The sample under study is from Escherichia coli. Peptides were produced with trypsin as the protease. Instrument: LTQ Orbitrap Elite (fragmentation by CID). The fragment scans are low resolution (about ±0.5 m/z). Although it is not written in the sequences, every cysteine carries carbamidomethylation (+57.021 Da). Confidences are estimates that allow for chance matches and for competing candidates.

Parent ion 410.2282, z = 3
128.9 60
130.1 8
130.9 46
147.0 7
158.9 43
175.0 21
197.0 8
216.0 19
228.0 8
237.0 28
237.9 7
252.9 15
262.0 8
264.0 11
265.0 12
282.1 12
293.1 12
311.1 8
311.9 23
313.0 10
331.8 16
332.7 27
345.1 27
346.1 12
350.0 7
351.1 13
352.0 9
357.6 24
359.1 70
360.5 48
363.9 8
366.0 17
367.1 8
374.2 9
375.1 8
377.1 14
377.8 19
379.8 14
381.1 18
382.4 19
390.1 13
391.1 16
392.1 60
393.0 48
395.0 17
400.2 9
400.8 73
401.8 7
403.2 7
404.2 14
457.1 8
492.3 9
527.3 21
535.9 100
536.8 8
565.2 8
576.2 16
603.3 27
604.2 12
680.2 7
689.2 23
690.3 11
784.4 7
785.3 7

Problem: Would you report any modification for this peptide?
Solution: No reportable modification.

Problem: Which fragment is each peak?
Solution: [(175.0, "y1 +R"), (262.0, "y2 +S"), (359.1, "y3 +P"), (784.4, "y7"), (457.1, "y8 2+ +K"), (492.3, "y9 2+ +A"), (535.9, "y10 2+ +S"), (357.6, "y10 3+"), (158.9, "b2 +SA"), (228.0, "b3-H2O"), (130.9, "a2"), (404.2, "precursor-H2O 3+")]

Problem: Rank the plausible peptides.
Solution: SASAKPAEKPSR
Confidence: 0.99

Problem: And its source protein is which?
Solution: ATP-dependent RNA helicase RhlE (rhlE, P25888), residues 419 to 430.

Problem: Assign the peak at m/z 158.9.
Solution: m/z 158.9 is labelled b2, which refers to the first 2 residues (SA), charge 1+.

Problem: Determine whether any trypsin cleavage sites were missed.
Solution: It has none.